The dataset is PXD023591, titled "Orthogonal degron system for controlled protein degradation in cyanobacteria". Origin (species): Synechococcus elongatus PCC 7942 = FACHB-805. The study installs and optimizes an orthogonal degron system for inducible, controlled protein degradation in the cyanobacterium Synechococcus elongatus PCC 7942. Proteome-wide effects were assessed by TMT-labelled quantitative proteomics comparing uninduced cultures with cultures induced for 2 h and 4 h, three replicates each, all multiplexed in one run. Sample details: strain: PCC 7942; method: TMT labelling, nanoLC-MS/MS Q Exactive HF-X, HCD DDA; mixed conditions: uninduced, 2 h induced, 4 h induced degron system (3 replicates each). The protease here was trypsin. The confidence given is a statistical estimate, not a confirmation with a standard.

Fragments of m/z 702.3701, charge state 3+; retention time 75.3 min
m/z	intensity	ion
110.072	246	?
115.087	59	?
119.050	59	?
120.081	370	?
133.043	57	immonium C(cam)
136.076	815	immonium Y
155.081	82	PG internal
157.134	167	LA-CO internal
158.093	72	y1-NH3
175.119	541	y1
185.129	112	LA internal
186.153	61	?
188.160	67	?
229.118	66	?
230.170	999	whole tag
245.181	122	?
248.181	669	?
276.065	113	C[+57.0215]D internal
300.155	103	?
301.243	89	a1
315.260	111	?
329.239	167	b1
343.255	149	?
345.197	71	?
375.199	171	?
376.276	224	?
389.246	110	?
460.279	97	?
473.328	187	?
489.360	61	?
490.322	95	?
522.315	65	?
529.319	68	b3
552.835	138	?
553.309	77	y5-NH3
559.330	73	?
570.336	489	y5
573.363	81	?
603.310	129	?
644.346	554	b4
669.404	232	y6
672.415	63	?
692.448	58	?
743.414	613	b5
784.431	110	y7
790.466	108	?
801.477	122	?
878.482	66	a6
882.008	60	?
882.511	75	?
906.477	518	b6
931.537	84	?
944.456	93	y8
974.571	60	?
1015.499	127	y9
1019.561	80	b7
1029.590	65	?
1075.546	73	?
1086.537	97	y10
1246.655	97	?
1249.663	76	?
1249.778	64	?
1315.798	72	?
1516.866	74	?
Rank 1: [+229.1629]-VEADVYLAAC[+57.0215]DVPGIQR 0.99
Modifications: a TMT 6/10/11-plex tag on the N-terminus and carbamidomethylation on C10; Molecular formula: C89[13C]4H150N23[15N]O29S; Cleavages seen: 12 of 16